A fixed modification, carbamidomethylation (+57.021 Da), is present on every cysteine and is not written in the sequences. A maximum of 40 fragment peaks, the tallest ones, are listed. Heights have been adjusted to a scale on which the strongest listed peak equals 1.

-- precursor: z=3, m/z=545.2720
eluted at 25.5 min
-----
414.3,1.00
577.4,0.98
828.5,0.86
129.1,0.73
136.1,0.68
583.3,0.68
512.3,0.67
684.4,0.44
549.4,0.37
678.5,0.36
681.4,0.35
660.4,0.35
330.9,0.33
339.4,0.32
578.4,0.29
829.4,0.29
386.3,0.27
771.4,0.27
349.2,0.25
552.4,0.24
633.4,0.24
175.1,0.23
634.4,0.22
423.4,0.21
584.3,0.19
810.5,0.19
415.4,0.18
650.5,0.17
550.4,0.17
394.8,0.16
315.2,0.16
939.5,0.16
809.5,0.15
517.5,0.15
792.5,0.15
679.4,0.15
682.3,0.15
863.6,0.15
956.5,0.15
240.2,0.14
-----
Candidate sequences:
- RSAVYTQGSTAYSSR [almost certain, 99%]
Chemical formula: C68H108N22O25
Theoretical neutral mass: 1632.7856 Da
Bonds covered: 11 of 14
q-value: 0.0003
Order not shown by the fragments: R1-A3
Peak labels:
-----
414.3,1.00 "b4+"
577.4,0.98 "b5+"
828.5,0.86 "y8+"
129.1,0.73 "a1+"
136.1,0.68 "imm. Y"
583.3,0.68 "y5+"
512.3,0.67 "y4+"
684.4,0.44 "y6+"
549.4,0.37 "a5+"
678.5,0.36 "b6+"
681.4,0.35 "?"
660.4,0.35 "y12++"
330.9,0.33 "?"
339.4,0.32 "?"
578.4,0.29 "b5+ 13C"
829.4,0.29 "y8+ 13C"
386.3,0.27 "y7++ or a4+"
771.4,0.27 "y7+"
349.2,0.25 "y3+"
552.4,0.24 "?"
633.4,0.24 "?"
175.1,0.23 "y1+"
634.4,0.22 "?"
423.4,0.21 "b8-H2O++"
584.3,0.19 "y5+ 13C"
810.5,0.19 "y8-H2O+"
415.4,0.18 "b4+ 13C"
650.5,0.17 "a6+"
550.4,0.17 "?"
394.8,0.16 "b7-H2O++"
315.2,0.16 "b3+"
939.5,0.16 "y9-NH3+"
809.5,0.15 "?"
517.5,0.15 "b10-H2O++"
792.5,0.15 "?"
679.4,0.15 "b6+ 13C"
682.3,0.15 "?"
863.6,0.15 "b8+"
956.5,0.15 "y9+"
240.2,0.14 "?"
-----

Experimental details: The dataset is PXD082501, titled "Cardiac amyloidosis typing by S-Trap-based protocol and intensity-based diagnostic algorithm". Sample organism: Homo sapiens. Proteolysis: trypsin. How were the spectra acquired? On Orbitrap Fusion, using HCD. Low-resolution MS/MS; allow 0.5 m/z on fragment masses.